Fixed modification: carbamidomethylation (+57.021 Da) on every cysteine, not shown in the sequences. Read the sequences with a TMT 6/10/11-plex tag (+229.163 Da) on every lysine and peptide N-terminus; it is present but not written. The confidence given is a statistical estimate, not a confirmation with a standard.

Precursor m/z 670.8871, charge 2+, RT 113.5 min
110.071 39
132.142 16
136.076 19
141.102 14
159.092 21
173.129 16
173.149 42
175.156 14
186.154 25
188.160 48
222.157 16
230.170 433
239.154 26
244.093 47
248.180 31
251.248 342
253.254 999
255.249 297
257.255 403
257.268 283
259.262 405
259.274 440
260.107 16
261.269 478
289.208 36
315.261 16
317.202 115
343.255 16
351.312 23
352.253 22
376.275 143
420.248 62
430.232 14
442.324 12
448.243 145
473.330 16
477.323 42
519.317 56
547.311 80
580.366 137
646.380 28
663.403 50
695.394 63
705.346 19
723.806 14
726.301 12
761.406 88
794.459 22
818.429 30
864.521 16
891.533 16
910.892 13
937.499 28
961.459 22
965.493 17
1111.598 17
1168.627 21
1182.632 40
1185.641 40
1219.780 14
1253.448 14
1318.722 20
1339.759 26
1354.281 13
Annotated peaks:
  376.275 y1
  580.366 y3
  695.394 y4
  794.459 y5
  317.202 b1
  448.243 b2
  547.311 b3
  646.380 b4
  761.406 b5
  818.429 b6
  965.493 b7
  430.232 b2-18
  289.208 a1
  420.248 a2
  519.317 a3
  937.499 a7
  230.170 cleaved tag
Putative peptide: SMVVDGFK
ID confidence: firm
Runners-up: nothing close
Modifications: only the fixed ones; Elemental formula: C55[13C]8H103N11[15N]2O16S; Calculated monoisotopic mass: 1339.7576 Da; Explained intensity: 25%; Backbone bonds with an ion: 7 of 7; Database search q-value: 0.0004; Protein match: Structural maintenance of chromosomes protein (MGAL_10B034073, A0A8B6DBH7)

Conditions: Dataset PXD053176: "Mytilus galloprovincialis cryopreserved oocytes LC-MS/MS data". Source organism: Mytilus galloprovincialis. The sample: material: oocytes; multiplexed conditions: seawater control, DMSO 1.5 M, ethylene glycol 1.5 M, each cryoprotectant with flash freezing or monitored slow freezing; fraction: 6. The proteins underwent trypsin digestion. The experiment used LTQ Orbitrap Elite as its mass spectrometer.